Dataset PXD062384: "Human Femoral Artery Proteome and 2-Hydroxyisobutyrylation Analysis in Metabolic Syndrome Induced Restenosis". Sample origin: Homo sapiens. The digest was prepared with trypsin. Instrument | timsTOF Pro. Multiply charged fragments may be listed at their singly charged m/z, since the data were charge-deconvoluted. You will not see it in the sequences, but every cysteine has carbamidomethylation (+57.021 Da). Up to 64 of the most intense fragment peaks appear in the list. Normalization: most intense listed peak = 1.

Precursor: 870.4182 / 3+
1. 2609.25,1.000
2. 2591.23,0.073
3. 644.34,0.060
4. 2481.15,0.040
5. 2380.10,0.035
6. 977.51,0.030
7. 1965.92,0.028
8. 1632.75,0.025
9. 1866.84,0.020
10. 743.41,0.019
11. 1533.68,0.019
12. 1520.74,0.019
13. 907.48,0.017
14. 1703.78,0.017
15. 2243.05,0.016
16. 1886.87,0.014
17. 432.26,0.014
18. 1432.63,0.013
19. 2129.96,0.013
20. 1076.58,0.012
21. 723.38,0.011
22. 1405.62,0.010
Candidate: KTHIQDNHDGTYTVAYVPDVTGR with a sodium ion in place of a proton (+21.982 Da) (unlocalised) (0.90)
Protein's organism: Homo sapiens
Ion assignments:
- 432.26: y4
- 644.34: y6
- 723.38: b6
- 743.41: y7
- 977.51: y9
- 1076.58: y10
- 1432.63: b12
- 1533.68: b13
- 1632.75: b14
- 1703.78: b15
- 1866.84: b16
- 1886.87: y17
- 1965.92: b17
- 2129.96: y19
- 2243.05: y20
- 2380.10: y21
- 2481.15: y22
- 2609.25: precursor